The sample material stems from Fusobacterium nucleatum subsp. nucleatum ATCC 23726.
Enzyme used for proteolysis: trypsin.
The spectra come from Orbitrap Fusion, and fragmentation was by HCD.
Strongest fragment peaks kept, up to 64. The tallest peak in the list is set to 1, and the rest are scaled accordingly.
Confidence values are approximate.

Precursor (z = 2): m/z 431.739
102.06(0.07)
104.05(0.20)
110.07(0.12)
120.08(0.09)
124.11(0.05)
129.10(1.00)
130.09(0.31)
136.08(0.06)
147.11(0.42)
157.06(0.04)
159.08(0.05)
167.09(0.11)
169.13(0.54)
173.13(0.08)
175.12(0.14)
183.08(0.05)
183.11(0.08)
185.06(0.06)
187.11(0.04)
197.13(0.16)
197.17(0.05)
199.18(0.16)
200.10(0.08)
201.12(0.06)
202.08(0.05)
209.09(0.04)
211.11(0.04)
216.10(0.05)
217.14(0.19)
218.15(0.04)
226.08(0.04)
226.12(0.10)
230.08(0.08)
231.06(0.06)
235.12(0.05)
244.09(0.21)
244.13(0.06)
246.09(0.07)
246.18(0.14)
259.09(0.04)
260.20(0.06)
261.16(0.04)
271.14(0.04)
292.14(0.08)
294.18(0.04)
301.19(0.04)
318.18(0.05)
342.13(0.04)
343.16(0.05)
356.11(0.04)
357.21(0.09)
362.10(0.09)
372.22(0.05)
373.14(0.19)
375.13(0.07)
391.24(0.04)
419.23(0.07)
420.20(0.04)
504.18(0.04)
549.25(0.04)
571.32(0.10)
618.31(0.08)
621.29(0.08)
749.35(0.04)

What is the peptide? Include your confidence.
LKDDMIK (almost certain)

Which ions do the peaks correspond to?
m/z 104.05: M immonium
m/z 129.10: y(1)-H2O
m/z 130.09: y(1)-NH3
m/z 147.11: y(1)
m/z 260.20: y(2)
m/z 357.21: b(3)
m/z 391.24: y(3)
m/z 621.29: y(5)

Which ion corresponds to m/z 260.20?
It is y(2) at m/z 260.20: the last 2 residues (IK), charge 1+.